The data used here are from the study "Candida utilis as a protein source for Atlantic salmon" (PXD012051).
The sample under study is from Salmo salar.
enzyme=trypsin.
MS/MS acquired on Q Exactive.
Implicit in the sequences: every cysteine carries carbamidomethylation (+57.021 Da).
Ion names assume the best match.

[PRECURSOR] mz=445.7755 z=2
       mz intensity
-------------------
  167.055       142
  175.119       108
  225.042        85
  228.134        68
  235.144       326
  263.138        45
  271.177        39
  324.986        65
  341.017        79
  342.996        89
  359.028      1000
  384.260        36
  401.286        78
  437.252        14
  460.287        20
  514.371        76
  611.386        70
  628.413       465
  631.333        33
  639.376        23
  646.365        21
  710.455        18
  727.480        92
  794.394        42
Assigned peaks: 175.12 is y1; 401.29 is y3; 514.37 is y4; 628.41 is y5; 727.48 is y6; 263.14 is b2; 271.18 is y2-NH3; 384.26 is y3-NH3; 611.39 is y5-NH3; 710.46 is y6-NH3; 235.14 is a2; 228.13 is internal-NI
Peptide call: YVNILLR
Estimated confidence: 99%
Runners-up: none
PTMs: none | Mass error: -2.3 ppm | Explained intensity: 47% | Cleavages seen: 5 of 6 | Organism: Salmo salar